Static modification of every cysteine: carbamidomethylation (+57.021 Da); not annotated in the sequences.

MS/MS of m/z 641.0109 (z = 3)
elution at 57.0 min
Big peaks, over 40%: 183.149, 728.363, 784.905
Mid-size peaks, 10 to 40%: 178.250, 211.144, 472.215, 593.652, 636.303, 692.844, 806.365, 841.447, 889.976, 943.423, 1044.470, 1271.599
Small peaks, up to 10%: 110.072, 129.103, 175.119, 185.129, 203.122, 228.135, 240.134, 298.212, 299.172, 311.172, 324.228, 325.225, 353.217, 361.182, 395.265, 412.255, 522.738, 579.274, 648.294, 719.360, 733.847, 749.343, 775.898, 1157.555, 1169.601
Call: AAPIIAINLTHGTGTEADR
Reliability: 0.99
Formula: C82H137N25O28 | Calculated monoisotopic mass: 1920.0065 Da | Precursor mass error: +2.3 ppm | Intensity explained: 94% | Residues the ladder does not order: G14-E16, A17-D18
Peaks accounted for: 784.905 y15++, 183.149 int(PI-CO), 728.363 y14++, 211.144 int(PI), 806.365 y8, 943.423 y9, 1044.470 y10, 692.844 y13++, 841.447 y16++, 593.652 y17+++, 636.303 y12++, 889.976 y17++, 472.215 y9++, 1271.599 y12, 775.898 y15-H2O++, 324.228 int(PII), 395.265 int(APII), 175.119 y1, 412.255 int(IAIN), 1157.555 y11, 522.738 y10++, 749.343 y7, 648.294 y6, 240.134 b3, 228.135 int(IN), 299.172 int(AIN), 719.360 y14-H2O++, 361.182 y3, 110.072 H immonium, 185.129 int(IA), 298.212 int(IIA), 353.217 b4, 325.225 a4

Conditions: The sample comes from Moorella thermoacetica ATCC 39073. Protease for the digest: trypsin. The fragmentation method was HCD, and the measurements were made on Orbitrap Fusion Lumos.